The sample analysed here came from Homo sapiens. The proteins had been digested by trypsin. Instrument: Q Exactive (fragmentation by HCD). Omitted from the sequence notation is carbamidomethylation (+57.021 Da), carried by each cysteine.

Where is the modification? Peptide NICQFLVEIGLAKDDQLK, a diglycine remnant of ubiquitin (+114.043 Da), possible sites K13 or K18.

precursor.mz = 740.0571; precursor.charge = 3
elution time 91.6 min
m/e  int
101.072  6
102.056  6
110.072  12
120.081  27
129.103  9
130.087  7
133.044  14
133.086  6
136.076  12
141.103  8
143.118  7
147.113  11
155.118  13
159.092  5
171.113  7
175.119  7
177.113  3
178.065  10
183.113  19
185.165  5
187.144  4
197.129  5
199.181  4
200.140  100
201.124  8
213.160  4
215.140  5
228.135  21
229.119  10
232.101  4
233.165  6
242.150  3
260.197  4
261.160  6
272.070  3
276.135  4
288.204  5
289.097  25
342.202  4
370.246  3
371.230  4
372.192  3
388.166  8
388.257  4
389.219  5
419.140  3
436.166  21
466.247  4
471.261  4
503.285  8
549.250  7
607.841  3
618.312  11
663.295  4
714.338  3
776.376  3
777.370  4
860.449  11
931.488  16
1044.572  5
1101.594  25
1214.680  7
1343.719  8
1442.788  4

Localized to K13: NICQFLVEIGLAK(+114.04)DDQLK. The assignment to K13 agrees with y(1) at 147.113, y(4) at 503.285 and y(5) at 618.312, while the assignment to K18 does not.

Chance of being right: 0.99
Ions assigned:
a(2) 200.140
immonium F 120.081
internal-CQ 289.097
y(9) 1101.594
b(2) 228.135
internal-CQF 436.166
y(7) 931.488
immonium C(cam) 133.044
y(6) 860.449
y(5) 618.312
y(1) 147.113
internal-VE 229.119
y(1)-H2O 129.103
b(3) 388.166
y(4) 503.285
internal-VE-CO 201.124
y(11) 1343.719
internal-IG-CO 143.118
internal-ICQF 549.250
internal-IG 171.113
y(1)-NH3 130.087
y(10) 1214.680
internal-FL 261.160
internal-FL-CO 233.165
immonium E 102.056
immonium Q 101.072
y(8) 1044.572
internal-QFL 389.219
internal-LV-CO 185.165
internal-LVE 342.202
y(12) 1442.788
internal-LV 213.160
y(2) 260.197
y(3) 388.257
internal-QF 276.135
b(5) 663.295
y(7)++ 466.247
y(3)-NH3 371.230
internal-QL 242.150
y(10)++ 607.841
b(6) 776.376
y(3)-H2O 370.246